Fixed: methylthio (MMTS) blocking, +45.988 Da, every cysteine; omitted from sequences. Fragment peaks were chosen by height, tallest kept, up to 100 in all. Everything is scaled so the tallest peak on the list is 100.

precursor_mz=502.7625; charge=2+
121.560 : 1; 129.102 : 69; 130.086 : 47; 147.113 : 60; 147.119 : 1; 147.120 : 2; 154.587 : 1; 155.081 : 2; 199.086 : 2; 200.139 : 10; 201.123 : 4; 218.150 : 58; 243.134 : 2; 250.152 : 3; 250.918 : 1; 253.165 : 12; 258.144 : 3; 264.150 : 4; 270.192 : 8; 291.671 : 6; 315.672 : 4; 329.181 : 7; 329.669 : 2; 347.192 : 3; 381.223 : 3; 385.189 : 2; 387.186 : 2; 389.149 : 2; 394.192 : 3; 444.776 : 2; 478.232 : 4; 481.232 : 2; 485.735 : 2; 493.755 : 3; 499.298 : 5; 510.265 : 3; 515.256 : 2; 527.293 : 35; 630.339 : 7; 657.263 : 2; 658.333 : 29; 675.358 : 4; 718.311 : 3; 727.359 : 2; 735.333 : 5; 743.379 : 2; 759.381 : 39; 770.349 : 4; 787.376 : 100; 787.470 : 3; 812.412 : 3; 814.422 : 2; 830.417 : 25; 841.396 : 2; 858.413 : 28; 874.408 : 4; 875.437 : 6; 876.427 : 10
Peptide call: LRQEMEAK 99%
Modifications: none; Molecular formula: C41H73N13O14S; Theoretical neutral mass: 1003.5121 Da; Cleavages seen: 5 of 7; Precursor neutral mass: 1003.510 Da; Order not fixed by the main ion series: L1-R2, Q3-E4
Ions assigned: y1-H2O = 129.102 | y1-NH3 = 130.086 | y1 = 147.113 | y2-H2O = 200.139 | y2-NH3 = 201.123 | y2 = 218.150 | b2-NH3 = 253.165 | b4(2+) = 264.150 | b2 = 270.192 | y3-H2O = 329.181 | b5(2+) = 329.669 | y3 = 347.192 | b3-NH3 = 381.223 | b6-H2O(2+) = 385.189 | int(QEM) = 389.149 | b6(2+) = 394.192 | y4 = 478.232 | prec-H2O(2+) = 493.755 | a4 = 499.298 | b4-NH3 = 510.265 | b4 = 527.293 | a5 = 630.339 | b5 = 658.333 | y6-NH3 = 718.311 | y6 = 735.333 | a6 = 759.381 | b6-NH3 = 770.349 | b6 = 787.376 | a7 = 830.417 | b7 = 858.413 | y7-NH3 = 874.408

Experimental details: Biological source: Marchantia polymorpha. Proteolysis: trypsin. The instrument was Orbitrap Exploris 480, and the fragmentation method was HCD.